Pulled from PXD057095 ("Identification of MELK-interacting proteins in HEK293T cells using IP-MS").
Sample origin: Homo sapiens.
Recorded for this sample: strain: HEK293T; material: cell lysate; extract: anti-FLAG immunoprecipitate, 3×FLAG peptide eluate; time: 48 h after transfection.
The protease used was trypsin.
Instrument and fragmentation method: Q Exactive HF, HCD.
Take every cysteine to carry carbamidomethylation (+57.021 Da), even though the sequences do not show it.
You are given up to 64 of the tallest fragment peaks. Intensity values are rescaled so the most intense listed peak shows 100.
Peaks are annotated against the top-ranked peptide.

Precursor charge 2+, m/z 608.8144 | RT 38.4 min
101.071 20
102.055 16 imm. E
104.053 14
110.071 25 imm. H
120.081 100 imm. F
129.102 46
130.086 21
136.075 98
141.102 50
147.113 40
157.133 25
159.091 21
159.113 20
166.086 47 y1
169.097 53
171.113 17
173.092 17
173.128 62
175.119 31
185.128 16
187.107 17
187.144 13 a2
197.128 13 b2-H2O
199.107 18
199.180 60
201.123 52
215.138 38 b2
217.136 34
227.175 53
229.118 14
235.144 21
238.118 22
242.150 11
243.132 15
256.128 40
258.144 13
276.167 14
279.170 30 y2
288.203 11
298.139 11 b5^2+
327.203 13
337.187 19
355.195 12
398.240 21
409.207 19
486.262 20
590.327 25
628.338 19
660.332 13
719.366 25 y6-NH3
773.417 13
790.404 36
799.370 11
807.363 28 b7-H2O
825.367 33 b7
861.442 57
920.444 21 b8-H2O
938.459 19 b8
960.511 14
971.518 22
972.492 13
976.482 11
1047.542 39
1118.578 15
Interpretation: LTEHNETILF (confidence 0.99)
Modifications: none
Molecular formula: C55H85N13O18
Precursor mass error: +0.6 ppm
Share of listed intensity explained: 24%
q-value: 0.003
Source protein: Supervillin (SVIL, O95425)
Residues: 1666-1675
Species: Homo sapiens
Neutral mass: 1215.614 Da